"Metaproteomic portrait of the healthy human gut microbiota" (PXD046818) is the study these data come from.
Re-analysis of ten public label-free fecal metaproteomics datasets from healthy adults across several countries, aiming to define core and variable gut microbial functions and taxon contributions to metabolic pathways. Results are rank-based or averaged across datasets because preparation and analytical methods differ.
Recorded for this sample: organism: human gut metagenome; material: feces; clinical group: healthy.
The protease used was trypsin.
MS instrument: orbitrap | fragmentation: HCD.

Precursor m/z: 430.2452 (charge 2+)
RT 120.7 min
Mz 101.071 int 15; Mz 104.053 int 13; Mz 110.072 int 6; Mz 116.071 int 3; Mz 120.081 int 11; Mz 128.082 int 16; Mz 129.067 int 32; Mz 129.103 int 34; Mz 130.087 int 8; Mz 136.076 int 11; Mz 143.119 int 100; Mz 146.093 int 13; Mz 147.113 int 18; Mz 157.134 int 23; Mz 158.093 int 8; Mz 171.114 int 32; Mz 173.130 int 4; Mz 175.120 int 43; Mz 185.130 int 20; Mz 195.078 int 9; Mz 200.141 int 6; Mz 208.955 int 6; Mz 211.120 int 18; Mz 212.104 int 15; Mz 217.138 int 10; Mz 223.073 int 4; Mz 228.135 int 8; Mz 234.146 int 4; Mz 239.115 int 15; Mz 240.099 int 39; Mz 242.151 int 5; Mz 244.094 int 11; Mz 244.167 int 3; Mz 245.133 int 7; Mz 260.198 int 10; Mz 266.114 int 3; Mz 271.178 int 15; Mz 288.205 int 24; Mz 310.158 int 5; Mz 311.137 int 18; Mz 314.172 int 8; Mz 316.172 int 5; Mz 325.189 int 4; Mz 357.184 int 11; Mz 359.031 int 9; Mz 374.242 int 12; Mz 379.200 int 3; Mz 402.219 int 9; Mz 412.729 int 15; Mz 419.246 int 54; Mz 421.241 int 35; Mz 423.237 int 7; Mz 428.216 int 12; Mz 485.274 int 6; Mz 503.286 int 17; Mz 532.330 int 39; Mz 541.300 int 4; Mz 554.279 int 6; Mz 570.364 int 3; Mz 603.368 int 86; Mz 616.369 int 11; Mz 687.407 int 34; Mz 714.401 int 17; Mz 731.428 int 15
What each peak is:
a1: 101.07
imm. M: 104.05
int(AL-CO): 157.13
y1-NH3: 158.09
y1: 175.12
int(AL): 185.13
int(LM-CO): 217.14
b2-H2O: 239.12
b2-NH3: 240.10
int(LM): 245.13
y2-NH3: 271.18
y2: 288.21
b3-NH3: 311.14
int(ALM): 316.17
y3-NH3: 402.22
y3: 419.25
prec-H2O++: 421.24
b4-H2O: 423.24
y4: 532.33
b5-H2O: 554.28
y5: 603.37
y6-NH3: 714.40
y6: 731.43
Likeliest peptide: QQALMLR (0.99)
Mass error: +1.5 ppm
Share of listed intensity explained: 49%
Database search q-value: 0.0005
Order not shown by the fragments: none